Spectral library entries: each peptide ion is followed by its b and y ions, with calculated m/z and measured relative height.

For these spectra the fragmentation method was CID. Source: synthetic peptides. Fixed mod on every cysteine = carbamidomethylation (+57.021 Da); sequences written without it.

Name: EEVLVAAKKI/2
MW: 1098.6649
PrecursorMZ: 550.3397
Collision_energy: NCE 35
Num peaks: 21
259.092 25 b2
260.197 34 y2
315.221 2 y6 2+
358.161 29 b3
371.763 10 y7 2+
388.292 16 y3
421.297 38 y8 2+
459.329 31 y4
471.245 18 b4
484.792 60 b9 2+
485.818 19 y9 2+
530.366 100 y5
570.313 12 b5
629.434 83 y6
641.350 9 b6
712.388 14 b7
742.519 60 y7
840.483 7 b8
841.587 34 y8
968.578 14 b9
970.630 1 y9

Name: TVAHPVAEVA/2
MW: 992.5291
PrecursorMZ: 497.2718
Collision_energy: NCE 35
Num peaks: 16
189.123 6 y2
201.123 3 b2
318.166 1 y3
389.203 2 y4
397.214 2 y8 2+
403.214 7 b8 2+
409.219 3 b4
452.748 100 b9 2+
488.271 33 y5
585.324 2 y6
605.341 8 b6
676.378 4 b7
722.383 2 y7
793.420 8 y8
805.420 37 b8
904.489 7 b9

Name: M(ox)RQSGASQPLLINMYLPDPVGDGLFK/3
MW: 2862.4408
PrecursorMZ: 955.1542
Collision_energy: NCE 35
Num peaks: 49
324.150 1 b6 2+
416.732 2 y8 2+
464.287 3 y4
522.772 5 y10 2+
536.764 2 b10 2+
576.256 2 b5
579.314 4 y5
593.306 5 b11 2+
636.335 7 y6
647.293 2 b6
649.848 6 b12 2+
706.869 5 b13 2+
726.366 3 y13 2+
734.325 3 b7
735.404 2 y7
772.390 19 b14 2+
783.387 4 y14 2+
832.456 13 y8
839.929 3 y15 2+
853.921 24 b15 2+
862.384 15 b8
896.471 10 y16 2+
910.463 87 b16 2+
947.483 2 y9
958.990 1 b17 2+
1001.540 6 y18 2+
1016.503 6 b18 2+
1044.536 100 y10
1065.030 2 b19 2+
1065.569 3 y19 2+
1072.520 5 b10
1109.085 2 y20 2+
1114.564 13 b20 2+
1143.074 2 b21 2+
1144.603 5 y21 2+
1157.620 22 y11
1173.114 2 y22 2+
1185.604 6 b11
1200.588 3 b22 2+
1216.630 3 y23 2+
1229.099 2 b23 2+
1280.659 2 y24 2+
1285.641 6 b24 2+
1298.688 6 b12
1320.683 15 y12
1359.175 3 b25 2+
1451.724 4 y13
1565.767 4 y14
1819.919 1 b16